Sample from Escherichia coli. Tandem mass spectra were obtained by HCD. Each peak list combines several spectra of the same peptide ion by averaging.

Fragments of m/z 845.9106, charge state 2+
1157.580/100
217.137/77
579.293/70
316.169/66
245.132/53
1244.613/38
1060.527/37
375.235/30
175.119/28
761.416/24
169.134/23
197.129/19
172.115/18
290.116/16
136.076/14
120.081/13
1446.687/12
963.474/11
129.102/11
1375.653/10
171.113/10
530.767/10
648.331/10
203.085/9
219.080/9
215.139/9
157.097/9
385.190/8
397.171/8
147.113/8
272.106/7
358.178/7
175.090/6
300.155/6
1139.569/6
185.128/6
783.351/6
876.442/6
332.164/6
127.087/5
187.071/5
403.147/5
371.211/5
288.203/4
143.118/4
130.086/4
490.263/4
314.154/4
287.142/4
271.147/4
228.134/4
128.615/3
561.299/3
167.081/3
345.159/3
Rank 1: MIAMSPPSDLSADSIR [very high, 99%]
Modifications: none
Chemical formula: C70H119N19O25S2
Monoisotopic mass: 1689.8066 Da
Intensity explained: 76%
Cleavages seen: 14 of 15
Protein's organism: Escherichia coli
Order not shown by the fragments: M1-I2
Ion assignments: AM-CO internal 175.09; y1 175.12; IA internal 185.13; AD internal 187.07; AM internal 203.09; a2 217.14; MS internal 219.08; b2 245.13; AMS-H2O internal 272.11; y2 288.20; AMS internal 290.12; b3 316.17; y3 375.24; PPSD internal 397.17; y4 490.26; y10 2+ 530.77; y5 561.30; y11 2+ 579.29; y6 648.33; y7 761.42; y8 876.44; y9 963.47; y10 1060.53; y11-H2O 1139.57; y11 1157.58; y12 1244.61; y13 1375.65; y14 1446.69